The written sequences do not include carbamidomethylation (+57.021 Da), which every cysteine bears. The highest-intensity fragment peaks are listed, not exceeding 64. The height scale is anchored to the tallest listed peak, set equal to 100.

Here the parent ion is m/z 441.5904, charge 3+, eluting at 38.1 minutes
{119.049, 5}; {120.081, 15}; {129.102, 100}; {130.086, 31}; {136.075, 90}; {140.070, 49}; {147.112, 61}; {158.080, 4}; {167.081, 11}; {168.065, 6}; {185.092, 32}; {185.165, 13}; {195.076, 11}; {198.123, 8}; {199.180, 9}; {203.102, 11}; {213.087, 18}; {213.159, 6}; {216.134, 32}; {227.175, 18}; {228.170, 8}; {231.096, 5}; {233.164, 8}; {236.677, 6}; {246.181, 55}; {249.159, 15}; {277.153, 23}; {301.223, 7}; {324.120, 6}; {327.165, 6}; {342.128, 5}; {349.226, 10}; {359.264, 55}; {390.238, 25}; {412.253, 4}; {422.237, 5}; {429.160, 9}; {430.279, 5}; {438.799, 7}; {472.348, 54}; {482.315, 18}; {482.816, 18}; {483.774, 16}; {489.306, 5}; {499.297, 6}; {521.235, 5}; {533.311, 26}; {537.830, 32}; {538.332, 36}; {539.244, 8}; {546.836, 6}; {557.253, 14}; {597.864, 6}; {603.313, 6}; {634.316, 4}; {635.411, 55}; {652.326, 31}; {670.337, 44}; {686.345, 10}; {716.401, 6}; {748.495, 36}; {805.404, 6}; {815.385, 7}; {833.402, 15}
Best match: ETESKIYLLVK
Estimated confidence: 99%
Theoretical neutral mass: 1321.7493 Da
Error: +0.0 ppm
Matched intensity: 75%
Organism: Homo sapiens
Assignments:
* 129.102 = y1-18
* 130.086 = y1-17
* 136.075 = Y immonium
* 147.112 = y1
* 185.165 = internal-LV-28
* 198.123 = internal-SK-18
* 199.180 = internal-LL-28
* 203.102 = a2
* 213.087 = b2-18
* 213.159 = internal-LV
* 216.134 = internal-SK
* 227.175 = internal-LL
* 228.170 = y2-18
* 231.096 = b2
* 236.677 = y4^2+
* 246.181 = y2
* 249.159 = internal-IY-28
* 277.153 = internal-IY
* 342.128 = b3-18
* 359.264 = y3
* 390.238 = internal-IYL
* 429.160 = b4-18
* 438.799 = y7^2+
* 472.348 = y4
* 482.315 = y8^2+
* 482.816 = y8^2+ iso1
* 489.306 = internal-YLLV
* 537.830 = y9-18^2+
* 538.332 = y9-18^2+ iso1
* 546.836 = y9^2+
* 557.253 = b5-18
* 635.411 = y5
* 670.337 = b6-18
* 748.495 = y6
* 833.402 = b7-18

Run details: The sample material stems from Homo sapiens. Proteins were proteolysed with trypsin. Peptide fragmentation: HCD.